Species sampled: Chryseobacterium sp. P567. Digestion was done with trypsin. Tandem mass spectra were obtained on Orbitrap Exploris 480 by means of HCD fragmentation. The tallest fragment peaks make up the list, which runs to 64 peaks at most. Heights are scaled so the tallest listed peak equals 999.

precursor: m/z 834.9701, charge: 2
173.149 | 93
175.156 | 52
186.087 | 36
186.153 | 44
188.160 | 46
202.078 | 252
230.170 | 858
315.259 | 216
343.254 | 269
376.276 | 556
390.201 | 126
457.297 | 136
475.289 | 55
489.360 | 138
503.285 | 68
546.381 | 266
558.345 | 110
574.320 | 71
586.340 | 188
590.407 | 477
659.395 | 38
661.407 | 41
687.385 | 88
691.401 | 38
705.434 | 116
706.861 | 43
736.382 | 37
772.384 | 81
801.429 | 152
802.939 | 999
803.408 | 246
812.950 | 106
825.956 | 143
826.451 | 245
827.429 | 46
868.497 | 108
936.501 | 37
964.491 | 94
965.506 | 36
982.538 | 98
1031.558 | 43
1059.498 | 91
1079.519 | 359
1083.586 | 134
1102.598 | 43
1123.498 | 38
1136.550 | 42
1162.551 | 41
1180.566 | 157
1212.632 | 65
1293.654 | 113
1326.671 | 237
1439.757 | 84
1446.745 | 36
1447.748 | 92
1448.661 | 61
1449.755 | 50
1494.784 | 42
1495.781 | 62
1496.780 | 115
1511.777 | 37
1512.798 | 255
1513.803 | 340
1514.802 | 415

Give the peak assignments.
230.170 (intact tag) | 315.259 (a1) | 343.254 (b1) | 376.276 (y1) | 457.297 (b2) | 489.360 (y2) | 558.345 (a3) | 586.340 (b3) | 590.407 (y3) | 659.395 (a4) | 687.385 (b4) | 705.434 (y4) | 801.429 (b5) | 825.956 (p-H2O^2) | 826.451 (p-NH3^2) | 868.497 (y5) | 936.501 (a6) | 964.491 (b6) | 965.506 (y6-NH3) | 982.538 (y6) | 1079.519 (b7) | 1083.586 (y7) | 1162.551 (b8-H2O) | 1180.566 (b8) | 1212.632 (y8) | 1293.654 (b9) | 1326.671 (y9)

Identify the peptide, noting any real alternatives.
[TMT6plex]-INETNYDTIK[TMT6plex]
Conf.: 0.90

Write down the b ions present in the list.
b1, b2, b3, b4, b5, b6, b7, b8 and b9.

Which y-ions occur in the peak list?
y1, y2, y3, y4, y5, y6, y7, y8 and y9.